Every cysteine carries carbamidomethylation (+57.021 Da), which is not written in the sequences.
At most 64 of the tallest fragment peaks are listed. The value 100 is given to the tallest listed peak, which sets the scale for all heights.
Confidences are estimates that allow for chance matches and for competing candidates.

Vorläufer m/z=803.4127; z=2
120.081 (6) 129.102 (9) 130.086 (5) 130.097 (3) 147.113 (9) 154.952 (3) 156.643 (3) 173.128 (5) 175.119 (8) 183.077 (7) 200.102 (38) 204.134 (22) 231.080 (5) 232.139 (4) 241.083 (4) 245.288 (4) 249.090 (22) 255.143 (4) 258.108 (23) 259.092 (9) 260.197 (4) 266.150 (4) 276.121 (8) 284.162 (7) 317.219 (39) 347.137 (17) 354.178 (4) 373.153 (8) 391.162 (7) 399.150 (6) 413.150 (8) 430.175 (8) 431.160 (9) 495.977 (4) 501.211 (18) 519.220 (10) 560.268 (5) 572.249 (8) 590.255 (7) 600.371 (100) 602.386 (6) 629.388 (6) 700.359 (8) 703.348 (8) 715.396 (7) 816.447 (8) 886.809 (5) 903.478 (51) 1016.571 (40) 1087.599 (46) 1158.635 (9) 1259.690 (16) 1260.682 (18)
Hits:
#1 AQM[Oxidation]TAALSTDPSVLGK 0.99
Precursor error: +1.8 ppm; Explained intensity: 77%; Backbone bonds with an ion: 12 of 15; Residues whose order the peaks leave open: A1-Q2, P11-V13
Annotation:
129.10	y1-H2O
130.09	y1-NH3
147.11	y1
183.08	b2-NH3
200.10	b2
204.13	y2
231.08	int(M[Oxidation]T-H2O)
249.09	int(M[Oxidation]T)
266.15	int(PSV-H2O)
284.16	int(PSV)
317.22	y3
347.14	b3
391.16	int(M[Oxidation]TAA)
430.18	b4-H2O
431.16	b4-NH3
501.21	b5-H2O
519.22	b5
572.25	b6-H2O
590.26	b6
600.37	y6
703.35	b7
715.40	y7
816.45	y8
903.48	y9
1016.57	y10
1087.60	y11
1158.64	y12
1259.69	y13

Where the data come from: The sample analysed here came from Homo sapiens. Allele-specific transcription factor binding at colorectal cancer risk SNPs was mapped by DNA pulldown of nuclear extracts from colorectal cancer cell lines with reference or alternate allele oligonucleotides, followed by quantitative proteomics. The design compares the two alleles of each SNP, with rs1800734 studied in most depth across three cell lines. Conditions of this sample: strain: SNU175. For digestion, trypsin was used. Frag. method: HCD.